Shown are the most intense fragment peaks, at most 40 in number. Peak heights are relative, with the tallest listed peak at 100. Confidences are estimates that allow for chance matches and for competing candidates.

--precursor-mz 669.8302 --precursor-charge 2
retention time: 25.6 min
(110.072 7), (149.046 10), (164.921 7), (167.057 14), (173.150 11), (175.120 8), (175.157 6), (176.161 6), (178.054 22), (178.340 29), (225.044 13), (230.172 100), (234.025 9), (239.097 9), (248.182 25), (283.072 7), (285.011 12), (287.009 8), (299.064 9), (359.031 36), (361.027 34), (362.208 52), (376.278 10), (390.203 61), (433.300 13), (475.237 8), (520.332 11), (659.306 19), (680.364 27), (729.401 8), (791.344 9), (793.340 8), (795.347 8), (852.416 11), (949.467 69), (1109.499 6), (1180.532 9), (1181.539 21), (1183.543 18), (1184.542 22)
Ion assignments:
| m/z | ion |
|---|---|
| 376.28 | y1 |
| 433.30 | y2 |
| 520.33 | y3 |
| 680.36 | y4 |
| 852.42 | y6 |
| 949.47 | y7 |
| 475.24 | y7++ |
| 390.20 | b1 |
| 659.31 | b4 |
| 362.21 | a1 |
| 230.17 | intact tag |
Best candidate: [TMT6plex]-C[Carbamidomethyl]PGDC[Carbamidomethyl]SGK[TMT6plex] [0.99]
Theoretical neutral mass: 1337.6474 Da; Matched intensity: 49%; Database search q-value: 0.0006; Precursor neutral mass: 1337.646 Da

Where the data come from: Species in the dataset: Homo sapiens and Rattus norvegicus. Protein cleavage by trypsin. Instrument: Orbitrap Fusion Lumos, HCD.